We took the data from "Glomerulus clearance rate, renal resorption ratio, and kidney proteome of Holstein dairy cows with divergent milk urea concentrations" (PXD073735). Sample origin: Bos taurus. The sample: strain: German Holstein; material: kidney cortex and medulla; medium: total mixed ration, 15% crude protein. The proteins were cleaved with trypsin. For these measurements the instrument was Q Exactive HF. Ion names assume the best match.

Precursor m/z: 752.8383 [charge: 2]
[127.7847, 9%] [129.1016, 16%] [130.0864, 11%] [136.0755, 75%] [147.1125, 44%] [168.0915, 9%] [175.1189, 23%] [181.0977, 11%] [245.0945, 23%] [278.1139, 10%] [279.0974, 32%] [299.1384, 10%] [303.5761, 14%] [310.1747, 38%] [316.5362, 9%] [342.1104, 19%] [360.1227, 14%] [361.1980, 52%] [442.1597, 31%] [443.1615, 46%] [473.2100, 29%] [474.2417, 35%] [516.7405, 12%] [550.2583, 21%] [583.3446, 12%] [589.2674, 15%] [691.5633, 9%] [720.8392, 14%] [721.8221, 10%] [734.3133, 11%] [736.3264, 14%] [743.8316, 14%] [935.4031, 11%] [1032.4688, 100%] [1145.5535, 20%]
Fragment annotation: y1 (175.1189) | y4 (550.2583) | y6 (736.3264) | y9 (935.4031) | y10 (1032.4688) | y10(2+) (516.7405) | y11 (1145.5535) | b2 (245.0945) | b3 (360.1227) | b4 (473.2100) | b2-CH4SO (181.0977) | b3-H2O (342.1104) | p-CH4SO(2+) (720.8392) | p-H2O(2+) (743.8316) | int. YD (279.0974) | imm. Y (136.0755)
Ranking: {"M(ox)PDLPGAAGEPYDR": "secure"}
Mods: oxidation on M1 | Theoretical neutral mass: 1503.6664 Da | Mass error: -2.9 ppm | Explained intensity: 52% | Cleavages seen: 7 of 13 | Measured neutral mass: 1503.662 Da